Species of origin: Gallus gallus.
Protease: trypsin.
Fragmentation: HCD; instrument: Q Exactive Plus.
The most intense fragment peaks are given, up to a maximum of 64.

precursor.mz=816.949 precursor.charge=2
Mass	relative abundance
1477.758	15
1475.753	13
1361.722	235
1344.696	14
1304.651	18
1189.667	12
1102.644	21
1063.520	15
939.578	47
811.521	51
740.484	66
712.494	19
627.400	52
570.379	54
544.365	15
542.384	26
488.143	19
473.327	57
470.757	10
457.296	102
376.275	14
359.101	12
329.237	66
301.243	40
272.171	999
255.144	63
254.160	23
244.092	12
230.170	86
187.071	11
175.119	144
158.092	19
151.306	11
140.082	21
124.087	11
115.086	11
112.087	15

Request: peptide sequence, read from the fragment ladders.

The precursor ion at m/z 816.949 carries charge 2+, so its neutral mass is 1631.883 Da.

y series | from C-terminus | start H2O + H+ (19.018):
y1 175.119: +156.101 = R
y2 272.171: +97.052 = P
y? 1063.520: +791.349 = a gap of unknown composition
y? 1304.651: +241.131 = possibly L/I + Q
MH+ minus the last y ion: 328.24 = V with the terminal +229.16

b-ion series, N-terminus onward, starting at 1.007 (a proton):
b1 329.237: +328.230 = V with the terminal +229.16
b2 457.296: +128.059 = Q
b3 570.379: +113.083 = L/I
b4 627.400: +57.021 = G
b5 740.484: +113.084 = L/I
b6 811.521: +71.037 = A
b7 939.578: +128.057 = Q
b8 1102.644: +163.066 = Y
b9 1189.667: +87.023 = S
b11 1361.722: +172.055 = possibly D + G
(MH+ - H2O) less the final b ion: 253.16 = possibly P + R

The steps fix [+229.1629]-VQLGLAQYS[gap 172.055]PR, where a mass stands for residues that they leave open. Each L may be isoleucine.

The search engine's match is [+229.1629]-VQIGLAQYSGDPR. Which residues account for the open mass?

172.055 = GD (calculated 172.048)
Peptide mass: 1631.883 Da (calculated).

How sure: firm
Identified fragments: 112.09 -> imm. R-NH3 | 158.09 -> y1-NH3 | 175.12 -> y1 | 230.17 -> intact tag | 254.16 -> y2-H2O | 255.14 -> y2-NH3 | 272.17 -> y2 | 301.24 -> a1 | 329.24 -> b1 | 457.30 -> b2 | 542.38 -> a3 | 570.38 -> b3 | 627.40 -> b4 | 712.49 -> a5 | 740.48 -> b5 | 811.52 -> b6 | 939.58 -> b7 | 1063.52 -> y10 | 1102.64 -> b8 | 1189.67 -> b9 | 1304.65 -> y12 | 1344.70 -> b11-NH3 | 1361.72 -> b11